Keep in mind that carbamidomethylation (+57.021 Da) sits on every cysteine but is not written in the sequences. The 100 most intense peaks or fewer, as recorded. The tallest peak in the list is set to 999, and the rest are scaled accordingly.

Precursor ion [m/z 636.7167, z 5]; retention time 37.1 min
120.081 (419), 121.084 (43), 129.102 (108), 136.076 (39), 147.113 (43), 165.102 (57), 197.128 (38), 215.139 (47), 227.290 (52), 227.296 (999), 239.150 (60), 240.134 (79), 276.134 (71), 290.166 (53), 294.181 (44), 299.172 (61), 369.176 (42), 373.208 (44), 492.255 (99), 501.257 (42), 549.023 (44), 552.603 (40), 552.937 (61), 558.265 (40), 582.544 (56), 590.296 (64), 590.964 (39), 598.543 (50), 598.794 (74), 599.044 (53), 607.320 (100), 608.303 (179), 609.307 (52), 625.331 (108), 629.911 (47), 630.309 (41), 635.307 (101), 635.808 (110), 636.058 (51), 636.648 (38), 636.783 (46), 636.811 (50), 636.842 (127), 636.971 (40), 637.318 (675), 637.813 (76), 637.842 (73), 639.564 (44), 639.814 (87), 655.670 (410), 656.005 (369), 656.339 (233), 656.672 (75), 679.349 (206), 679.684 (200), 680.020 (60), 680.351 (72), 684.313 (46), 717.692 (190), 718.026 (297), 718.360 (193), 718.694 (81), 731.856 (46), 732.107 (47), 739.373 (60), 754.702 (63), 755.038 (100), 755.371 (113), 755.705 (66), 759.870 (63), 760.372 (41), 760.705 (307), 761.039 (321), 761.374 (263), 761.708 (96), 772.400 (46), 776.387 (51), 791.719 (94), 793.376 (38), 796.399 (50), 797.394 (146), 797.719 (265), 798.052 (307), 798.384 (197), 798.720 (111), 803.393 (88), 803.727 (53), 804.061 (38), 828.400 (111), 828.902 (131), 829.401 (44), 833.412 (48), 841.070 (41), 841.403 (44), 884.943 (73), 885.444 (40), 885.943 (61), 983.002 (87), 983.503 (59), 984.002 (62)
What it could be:
- QKPDGVFQEDAPVIHQEM[Oxidation]IGGLRNNNEK	0.90
Modifications: oxidation on M18
Elemental formula: C135H215N41O46S
Theoretical neutral mass: 3178.5466 Da
Intensity explained: 52%
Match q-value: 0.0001
Species: Homo sapiens
Observed mass: 3178.547 Da
Order not fixed by the main ion series: Q1-V6, P12-V13, Q16-I19, G20-E27
Assigned peaks: b2-H2O 2+ = 120.081, y1-H2O = 129.102, y1 = 147.113, b2-H2O = 239.150, b2-NH3 = 240.134, internal PDGV = 369.176, y9-H2O 2+ = 492.255, y9 2+ = 501.257, y14 3+ = 552.603, y14 3+ M+1 = 552.937, y15 3+ = 590.296, b6-H2O = 607.320, b6-NH3 = 608.303, b6-NH3 M+1 = 609.307, b6 = 625.331, y17 3+ = 655.670, y17 3+ M+1 = 656.005, y17 3+ M+2 = 656.339, y17 3+ M+3 = 656.672, y18 3+ = 679.349, y18 3+ M+1 = 679.684, y18 3+ M+2 = 680.020, y18 3+ M+3 = 680.351, y19 3+ = 717.692, y19 3+ M+1 = 718.026, y19 3+ M+2 = 718.360, y19 3+ M+3 = 718.694, y13 2+ = 759.870, y13 2+ M+1 = 760.372, y20 3+ = 760.705, y20 3+ M+1 = 761.039, y20 3+ M+2 = 761.374, y20 3+ M+3 = 761.708, b7 = 772.400, y14-CH4SO 2+ = 796.399, y21 3+ = 803.393, y21 3+ M+1 = 803.727, y21 3+ M+2 = 804.061, y14 2+ = 828.400, y14 2+ M+1 = 828.902, y14 2+ M+2 = 829.401, y15 2+ = 884.943, y15 2+ M+1 = 885.444, y15 2+ M+2 = 885.943, y17 2+ = 983.002, y17 2+ M+1 = 983.503, y17 2+ M+2 = 984.002

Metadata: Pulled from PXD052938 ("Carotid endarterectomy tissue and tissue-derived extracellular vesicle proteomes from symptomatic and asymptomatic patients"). The sample under study is from Homo sapiens. Tissue was pulverised and extracted in RIPA buffer. EVs were isolated by collagenase digestion, size exclusion chromatography and density gradient ultracentrifugation. Digestion used the PreOmics iST kit (Lys-C/trypsin). Label-free LC-MS/MS was run on an Orbitrap Exploris 480. Digestion was done with trypsin. MS/MS on Orbitrap Exploris 480, fragmentation by HCD.